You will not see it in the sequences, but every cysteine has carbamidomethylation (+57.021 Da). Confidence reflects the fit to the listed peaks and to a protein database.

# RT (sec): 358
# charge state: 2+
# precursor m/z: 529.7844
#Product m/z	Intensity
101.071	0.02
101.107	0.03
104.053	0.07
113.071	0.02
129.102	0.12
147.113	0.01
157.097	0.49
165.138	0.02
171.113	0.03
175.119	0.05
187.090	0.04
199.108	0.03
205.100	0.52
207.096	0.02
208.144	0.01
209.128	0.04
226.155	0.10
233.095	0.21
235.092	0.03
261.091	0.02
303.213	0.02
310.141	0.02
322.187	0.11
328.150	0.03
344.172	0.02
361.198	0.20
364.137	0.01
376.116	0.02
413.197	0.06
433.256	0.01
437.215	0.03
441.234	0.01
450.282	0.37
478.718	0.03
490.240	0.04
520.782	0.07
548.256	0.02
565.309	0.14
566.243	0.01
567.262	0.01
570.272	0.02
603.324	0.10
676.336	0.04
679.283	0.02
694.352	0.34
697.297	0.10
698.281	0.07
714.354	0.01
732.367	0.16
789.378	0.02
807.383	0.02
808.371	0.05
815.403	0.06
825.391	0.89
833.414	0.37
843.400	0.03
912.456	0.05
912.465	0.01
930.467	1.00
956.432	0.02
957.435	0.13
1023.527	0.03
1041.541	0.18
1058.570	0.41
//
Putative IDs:
- KPTEIEWR: near certain, 99%
Modifications: none | Elemental formula: C48H75N13O14 | Calculated mass: 1057.5556 Da | Share of listed intensity explained: 33% | Bond coverage: 7 of 7 | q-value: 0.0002
Labelled peaks: {"101.11": "a1", "175.12": "y1", "208.14": "b2-H2O", "209.13": "b2-NH3", "226.16": "b2", "310.14": "PTE-H2O internal", "328.15": "PTE internal", "344.17": "y2-NH3", "361.20": "y2", "441.23": "PTEI internal", "490.24": "y3", "520.78": "parent-H2O++", "570.27": "PTEIE internal", "603.32": "y4", "714.35": "y5-H2O", "732.37": "y5", "815.40": "y6-H2O", "833.41": "y6", "912.46": "y7-H2O", "930.47": "y7"}

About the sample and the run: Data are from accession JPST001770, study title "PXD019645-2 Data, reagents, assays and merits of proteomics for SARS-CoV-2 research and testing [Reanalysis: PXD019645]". Peptides were generated by digestion with trypsin. Analysis was carried out on Orbitrap Fusion Lumos.